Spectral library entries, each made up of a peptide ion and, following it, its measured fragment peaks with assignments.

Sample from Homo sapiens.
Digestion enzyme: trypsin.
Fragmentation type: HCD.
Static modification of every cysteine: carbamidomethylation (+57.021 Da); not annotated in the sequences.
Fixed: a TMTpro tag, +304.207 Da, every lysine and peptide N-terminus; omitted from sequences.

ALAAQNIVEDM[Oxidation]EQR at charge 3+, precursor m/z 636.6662
```text
110.0712 ... 7
143.0812 ... 4 = int. AA
175.1187 ... 14 = y1+
183.1125 ... 3
185.1646 ... 3
200.1026 ... 12 = int. AQ
200.1390 ... 10 = int. NI-CO
201.1232 ... 3
225.0978 ... 4
226.0820 ... 6
228.1341 ... 3 = int. NI
230.1707 ... 5
243.1085 ... 8 = int. QN
280.6907 ... 7
286.1509 ... 5 = y2-NH3+
294.1443 ... 3
297.1189 ... 7
303.1772 ... 14 = y2+
305.2152 ... 6 = whole tag
314.1453 ... 4 = int. AQN
316.2092 ... 13
348.2576 ... 4 = a1+
376.2525 ... 19 = b1+
380.2383 ... 3
432.2194 ... 4 = y3+
434.2578 ... 6
437.2598 ... 4
451.3206 ... 9
489.3363 ... 40 = b2+
493.8005 ... 3
494.3033 ... 3
515.2563 ... 17 = y4-CH4SO+
532.3793 ... 4 = a3+
547.3416 ... 3
559.3702 ... 3
560.3729 ... 100 = b3+
579.2540 ... 5 = y4+
603.4138 ... 4 = a4+
630.2828 ... 11 = y10-H2O++
631.4099 ... 46 = b4+
648.4374 ... 4
694.2812 ... 9 = y5+
694.4050 ... 3
726.4449 ... 3
731.4728 ... 3 = a5+
741.3135 ... 4
759.3260 ... 26 = y6-CH4SO+
759.4656 ... 21 = b5+
772.3540 ... 4
823.3211 ... 14 = y6+
839.5302 ... 3
845.5164 ... 3 = a6+
858.3928 ... 40 = y7-CH4SO+
873.5111 ... 21 = b6+
922.3907 ... 18 = y7+
971.4758 ... 5 = y8-CH4SO+
972.4804 ... 7
1085.5200 ... 6 = y9-CH4SO+
1086.5227 ... 7 = y9-CH4SO+ 13C
1111.6499 ... 7
1112.6472 ... 10
1115.6547 ... 6
1116.6584 ... 7
1117.6622 ... 7
```
Certainty: 99%

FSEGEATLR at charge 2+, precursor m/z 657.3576
```text
110.0712 ... 17
112.0868 ... 8 = immonium R-NH3
116.0704 ... 5
120.0808 ... 4 = immonium F
156.1127 ... 5
158.0920 ... 11 = y1-NH3+
175.1186 ... 62 = y1+
187.0710 ... 6
187.1441 ... 6
230.1719 ... 17
233.1808 ... 7
271.1762 ... 10 = y2-NH3+
288.2029 ... 6 = y2+
305.2149 ... 13 = whole tag
424.2890 ... 6 = a1+
449.2697 ... 6
451.3215 ... 16
452.2845 ... 11 = b1+
460.2871 ... 27 = y4+
501.2770 ... 29
548.3308 ... 5
564.4048 ... 5
597.3453 ... 4
615.3542 ... 5
639.3691 ... 6
640.3527 ... 11
646.3500 ... 32 = y6+
649.3837 ... 6
665.4529 ... 6
668.3586 ... 11 = b3+
725.3784 ... 10 = b4+
750.4316 ... 8
766.5003 ... 7
775.3897 ... 5 = y7+
826.4278 ... 5 = a5+
854.4219 ... 23 = b5+
862.4240 ... 13 = y8+
863.5203 ... 8
925.4585 ... 14 = b6+
1008.4907 ... 7 = b7-H2O+
1009.4933 ... 9
1026.5072 ... 10 = b7+
1081.5250 ... 6
1084.5369 ... 9
1109.5413 ... 6
1114.5525 ... 5
1134.5469 ... 12
1135.5441 ... 26
1139.5503 ... 11
1141.5543 ... 13
1151.5654 ... 25
1151.7112 ... 5
1152.5608 ... 80
1152.6898 ... 8
1153.5597 ... 100
1154.6874 ... 6
1156.5682 ... 46
1156.7098 ... 9
1157.5775 ... 51
1157.7101 ... 10
1158.5814 ... 58
1158.7148 ... 13
1182.5575 ... 5
1184.5657 ... 5
```
Certainty: 99%

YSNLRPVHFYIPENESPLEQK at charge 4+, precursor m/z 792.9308
```text
110.0713 ... 30 = immonium H
120.0808 ... 25 = immonium F
136.0755 ... 44 = immonium Y
159.0914 ... 30
175.1186 ... 14
183.1491 ... 60 = int. IP-CO
211.1443 ... 33 = int. IP
227.1024 ... 23 = int. PE
227.7543 ... 14
230.1715 ... 11
244.0931 ... 10 = int. EN
305.2163 ... 16 = whole tag
313.1126 ... 9
340.1863 ... 13 = int. IPE
341.1445 ... 17 = int. PEN
388.2916 ... 11
424.5767 ... 21 = b8+++
451.3211 ... 79 = y1+
459.7855 ... 25 = y5++
464.2673 ... 7
470.1875 ... 10 = int. PENE
473.6024 ... 13 = b9+++
473.9341 ... 13 = b9+++ 13C
518.6212 ... 14
527.9520 ... 15 = b10+++
528.2896 ... 18 = b10+++ 13C
540.1932 ... 8
556.3196 ... 11
562.3527 ... 22 = y2-NH3+
567.8322 ... 16 = b7++
579.3809 ... 63 = y2+
622.3655 ... 8
636.3615 ... 54 = b8++
641.3461 ... 10
690.4120 ... 11 = y3-H2O+
708.4190 ... 68 = y3+
709.8969 ... 77 = b9++
717.8330 ... 18
718.3349 ... 82
718.4059 ... 11
745.3805 ... 9
755.3814 ... 12
777.4347 ... 32
782.9157 ... 7 = b10-NH3++
804.4785 ... 8 = y4-NH3+
810.8716 ... 11
821.5084 ... 19 = y4+
831.4883 ... 8
833.9727 ... 23
839.4617 ... 12 = b11-NH3++
847.9707 ... 100 = b11++
875.8953 ... 43
914.5464 ... 8
918.5578 ... 46 = y5+
961.0162 ... 18 = b13++
967.5301 ... 7
969.9768 ... 12
1005.5902 ... 8 = y6+
1081.5648 ... 11
1111.5750 ... 10
1117.0707 ... 15 = b16-H2O++
1509.7877 ... 7
1667.9465 ... 14
1694.9197 ... 14 = b11+
```
Certainty: 99%

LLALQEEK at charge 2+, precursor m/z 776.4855
```text
110.0712 ... 34
116.0704 ... 7
120.0807 ... 16
136.0757 ... 8
158.0919 ... 7
175.1188 ... 68
212.1029 ... 12
230.1720 ... 46
232.1790 ... 10
233.1814 ... 17
305.2161 ... 50 = whole tag
325.1875 ... 6
376.2527 ... 10
388.2898 ... 14
390.3055 ... 42 = a1+
418.3005 ... 100 = b1+
451.3216 ... 54 = y1+
518.2015 ... 7
531.3842 ... 61 = b2+
549.2849 ... 10
565.3665 ... 17
580.3647 ... 26 = y2+
602.4216 ... 67 = b3+
605.3564 ... 11
661.3998 ... 11
685.2959 ... 7
691.4053 ... 7
693.4264 ... 26
709.4068 ... 27 = y3+
712.3613 ... 17
715.5062 ... 35 = b4+
718.4409 ... 12
764.4830 ... 6
789.4815 ... 10
819.4570 ... 6 = y4-H2O+
820.4377 ... 13 = y4-NH3+
837.4664 ... 24 = y4+
842.3831 ... 8
843.5652 ... 23 = b5+
859.4075 ... 23
860.5167 ... 10
950.5508 ... 23 = y5+
972.6064 ... 16 = b6+
1021.5880 ... 26 = y6+
1101.6487 ... 15 = b7+
1134.5336 ... 15
1134.6730 ... 18 = y7+
1247.7693 ... 10
1322.6371 ... 9
1377.6555 ... 10
1378.6593 ... 15
1389.8575 ... 11
1390.8429 ... 30
1391.8311 ... 34
1392.8514 ... 23
1393.6833 ... 8
1394.6680 ... 45
1394.8674 ... 13
1395.6729 ... 58
1395.8702 ... 13
1396.6761 ... 64
1396.8717 ... 14
1398.7129 ... 12
1424.6995 ... 6
```
Certainty: 99%